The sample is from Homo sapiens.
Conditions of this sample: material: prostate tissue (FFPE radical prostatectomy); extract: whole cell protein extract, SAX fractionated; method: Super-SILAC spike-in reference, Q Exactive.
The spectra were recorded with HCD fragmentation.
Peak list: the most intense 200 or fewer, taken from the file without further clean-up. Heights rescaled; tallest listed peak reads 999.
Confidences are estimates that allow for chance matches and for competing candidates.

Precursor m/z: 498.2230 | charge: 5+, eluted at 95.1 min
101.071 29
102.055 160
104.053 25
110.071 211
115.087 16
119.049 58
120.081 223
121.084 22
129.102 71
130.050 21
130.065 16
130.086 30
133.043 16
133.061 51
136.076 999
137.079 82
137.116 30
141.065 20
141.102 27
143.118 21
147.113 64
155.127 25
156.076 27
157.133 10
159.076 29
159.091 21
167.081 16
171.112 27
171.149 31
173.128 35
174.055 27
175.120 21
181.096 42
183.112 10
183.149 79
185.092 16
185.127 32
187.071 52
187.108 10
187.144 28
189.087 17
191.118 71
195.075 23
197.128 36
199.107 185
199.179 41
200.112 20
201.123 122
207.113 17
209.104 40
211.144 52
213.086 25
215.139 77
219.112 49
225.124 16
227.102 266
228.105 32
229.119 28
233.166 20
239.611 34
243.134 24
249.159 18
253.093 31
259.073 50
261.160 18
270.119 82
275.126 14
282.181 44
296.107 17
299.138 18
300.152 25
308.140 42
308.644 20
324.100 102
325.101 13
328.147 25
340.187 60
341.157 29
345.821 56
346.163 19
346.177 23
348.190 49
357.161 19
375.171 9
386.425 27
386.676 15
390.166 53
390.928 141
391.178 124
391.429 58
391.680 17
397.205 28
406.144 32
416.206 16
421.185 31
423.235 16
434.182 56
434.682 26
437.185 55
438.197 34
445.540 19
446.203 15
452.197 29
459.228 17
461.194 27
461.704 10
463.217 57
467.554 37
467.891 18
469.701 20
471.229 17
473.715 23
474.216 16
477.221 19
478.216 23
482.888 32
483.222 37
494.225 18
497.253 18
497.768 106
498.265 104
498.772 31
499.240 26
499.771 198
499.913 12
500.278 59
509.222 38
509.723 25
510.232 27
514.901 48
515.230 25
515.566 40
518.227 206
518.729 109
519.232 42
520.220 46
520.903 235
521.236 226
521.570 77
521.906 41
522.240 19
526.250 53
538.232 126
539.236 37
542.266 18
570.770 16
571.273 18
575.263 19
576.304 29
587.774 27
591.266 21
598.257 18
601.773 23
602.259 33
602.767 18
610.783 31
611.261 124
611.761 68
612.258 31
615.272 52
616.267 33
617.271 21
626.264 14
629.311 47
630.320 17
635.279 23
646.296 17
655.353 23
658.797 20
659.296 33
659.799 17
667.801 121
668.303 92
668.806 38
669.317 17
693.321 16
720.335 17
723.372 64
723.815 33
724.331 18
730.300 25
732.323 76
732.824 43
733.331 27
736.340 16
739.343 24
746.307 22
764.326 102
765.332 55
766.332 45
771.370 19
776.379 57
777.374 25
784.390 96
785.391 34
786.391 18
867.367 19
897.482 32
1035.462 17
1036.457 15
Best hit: YC[Carbamidomethyl]LTPEYPELGEPAHN[Deamidated]HHAHN
Confidence: 99%
Mods: carbamidomethylation on C2 and deamidation on N16; Calculated mass: 2486.0710 Da; Mass error: +3.1 ppm; Intensity explained: 57%; From protein: Calponin-1 (CNN1, P51911); Taxon: Homo sapiens; Observed mass: 2486.079 Da
Identified fragments: 136.076 [immonium Y]; 227.102 [int. PE]; 520.903 [y14+++]; 521.236 [y14+++ isotope]; 110.071 [immonium H]; 518.227 [y9++]; 199.107 [int. TP]; 102.055 [immonium E]; 538.232 [b4]; 611.261 [y11++]; 667.801 [y12++]; 518.729 [y9++ isotope]; 764.326 [b6]; 324.100 [b2]; 668.303 [y12++ isotope]; 137.079 [immonium Y isotope]; 270.119 [y2]; 521.570 [y14+++ 2nd isotope]; 215.139 [int. LT]; 732.323 [y13++]; 611.761 [y11++ isotope]; 340.187 [int. PEL]; 345.821 [y9+++]; 434.182 [y7++]; 765.332 [b6 isotope]; 437.185 [b3]; 526.250 [int. PELGE]; 390.166 [int. PEY]; 615.272 [y5]; 187.071 [int. GE]; 133.061 [y1]; 520.220 [b4-H2O]; 766.332 [b6 2nd isotope]; 732.824 [y13++ isotope]; 519.232 [y9++ 2nd isotope]; 181.096 [int. TP-H2O]; 308.140 [y5++]; 521.906 [y14+++ 3rd isotope]; 209.104 [int. AH]; 668.806 [y12++ 2nd isotope]; 483.222 [int. HHAH]; 539.236 [b4 isotope]; 197.128 [int. LT-H2O]; 239.611 [y4++]; 602.259 [y11-H2O++]; 723.815 [y13-NH3++]; 228.105 [int. PE isotope]; 253.093 [y2-NH3]; 612.258 [y11++ 2nd isotope]; 421.185 [int. PAHN[Deamidated]]; 159.076 [int. GE-CO]; 341.157 [y3]; 397.205 [int. PELG]; 187.144 [int. LT-CO]; 733.331 [y13++ 2nd isotope]; 171.112 [int. LG]; 434.682 [y7++ isotope]; 730.300 [y6]; 328.147 [int. TPE]; 243.134 [int. EL]; 635.279 [b5]; 478.216 [y4]; 143.118 [int. LG-CO]; 200.112 [int. TP isotope]; 308.644 [y5++ isotope]; 469.701 [y8++]; 658.797 [y12-H2O++]; 357.161 [int. C[Carbamidomethyl]LT-H2O]; 346.163 [int. HHA]; 445.540 [y12+++]; 602.767 [y11-H2O++ isotope]; 296.107 [a2]; 133.043 [immonium C(cam)]; 225.124 [int. EL-H2O]; 275.126 [int. HH]; 325.101 [b2 isotope]; 375.171 [int. C[Carbamidomethyl]LT]